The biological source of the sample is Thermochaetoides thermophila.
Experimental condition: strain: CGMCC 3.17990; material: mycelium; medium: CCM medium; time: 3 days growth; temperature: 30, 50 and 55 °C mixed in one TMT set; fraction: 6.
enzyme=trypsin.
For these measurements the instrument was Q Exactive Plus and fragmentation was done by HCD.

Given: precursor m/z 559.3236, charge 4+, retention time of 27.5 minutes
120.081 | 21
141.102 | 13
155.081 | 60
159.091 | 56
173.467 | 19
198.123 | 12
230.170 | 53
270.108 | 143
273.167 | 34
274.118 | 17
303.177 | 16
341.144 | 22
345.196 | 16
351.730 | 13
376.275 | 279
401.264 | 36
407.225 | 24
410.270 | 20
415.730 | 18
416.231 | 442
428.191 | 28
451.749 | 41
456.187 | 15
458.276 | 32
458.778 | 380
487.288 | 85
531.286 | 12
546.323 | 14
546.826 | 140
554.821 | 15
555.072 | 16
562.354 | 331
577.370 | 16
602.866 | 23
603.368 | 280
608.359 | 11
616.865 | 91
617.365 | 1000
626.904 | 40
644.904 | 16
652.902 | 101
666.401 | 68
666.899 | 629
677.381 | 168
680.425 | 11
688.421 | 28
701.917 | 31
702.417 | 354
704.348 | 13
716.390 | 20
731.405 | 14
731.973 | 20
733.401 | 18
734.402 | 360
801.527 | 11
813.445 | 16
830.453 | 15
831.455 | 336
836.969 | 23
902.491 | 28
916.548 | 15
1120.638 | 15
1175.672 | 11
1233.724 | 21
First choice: (tmt)-DK(tmt)VN(deam)GFLVAPGDWK(tmt), almost certain
Modified residues: a TMT 6/10/11-plex tag on the N-terminus, a TMT 6/10/11-plex tag on K2, deamidation on N4 and a TMT 6/10/11-plex tag on K14 | Calculated monoisotopic mass: 2233.2715 Da | Error: -2.8 ppm | Intensity explained: 82% | Protein's organism: Chaetomium thermophilum | Order not fixed by the main ion series: none
Fragment annotation: 376.275 (y1); 562.354 (y2); 677.381 (y3); 734.402 (y4); 831.455 (y5); 416.231 (y5++); 902.491 (y6); 451.749 (y6++); 345.196 (b1); 351.730 (b2++); 801.527 (b3); 401.264 (b3++); 916.548 (b4); 458.778 (b4++); 487.288 (b5++); 1120.638 (b6); 1233.724 (b7); 617.365 (b7++); 666.899 (b8++); 702.417 (b9++); 836.969 (b12++); 273.167 (y2-NH3++); 716.390 (y4-H2O); 813.445 (y5-H2O); 407.225 (y5-H2O++); 608.359 (b7-H2O++); 554.821 (p-H2O++++); 555.072 (p-NH3++++); 155.081 (int. PG); 270.108 (int. PGD); 341.144 (int. APGD); 456.187 (int. PGDW); 120.081 (imm. F); 159.091 (imm. W); 230.170 (whole tag)